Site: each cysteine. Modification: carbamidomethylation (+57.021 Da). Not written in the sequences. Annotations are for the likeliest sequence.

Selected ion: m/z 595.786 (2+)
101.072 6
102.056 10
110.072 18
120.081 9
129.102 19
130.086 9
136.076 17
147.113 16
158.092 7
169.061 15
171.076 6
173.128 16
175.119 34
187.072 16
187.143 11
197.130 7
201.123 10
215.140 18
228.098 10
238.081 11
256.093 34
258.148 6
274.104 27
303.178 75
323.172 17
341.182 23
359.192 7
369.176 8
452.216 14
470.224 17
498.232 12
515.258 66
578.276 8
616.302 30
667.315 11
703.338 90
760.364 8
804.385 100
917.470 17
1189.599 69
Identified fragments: 102.056 is a1 | 158.092 is y1-NH3 | 169.061 is b2-H2O | 173.128 is int SL-CO | 175.119 is y1 | 187.072 is b2 | 187.143 is int LT-CO | 197.130 is int LT-H2O | 201.123 is int SL | 215.140 is int LT | 256.093 is b3-H2O | 274.104 is b3 | 303.178 is y3 | 359.192 is int GSLT | 369.176 is b4-H2O | 470.224 is b5-H2O | 498.232 is y5-NH3 | 515.258 is y5 | 616.302 is y6 | 703.338 is y7 | 804.385 is y8 | 917.470 is y9
First choice: EGSLTSTPDGAR
Probability: 0.99
Modified residues: none; Chemical formula: C47H79N15O21; Calculated monoisotopic mass: 1189.5575 Da; Share of listed intensity explained: 69%; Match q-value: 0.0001; From protein: Brevican core protein (Bcan, P55068); Protein's organism: Rattus norvegicus; Measured neutral mass: 1189.557 Da; Order not fixed by the main ion series: E1-G2, P8-D9, G10-A11

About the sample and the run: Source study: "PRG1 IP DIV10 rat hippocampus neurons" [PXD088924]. Material from Rattus norvegicus was analysed. Experimental condition: material: primary hippocampal neurons, immunoprecipitate; time: 10 days in vitro. Enzymatic digestion was performed using trypsin. Run on Q Exactive HF-X. Where isotope peaks gave a fragment's charge, it was converted to its singly charged m/z.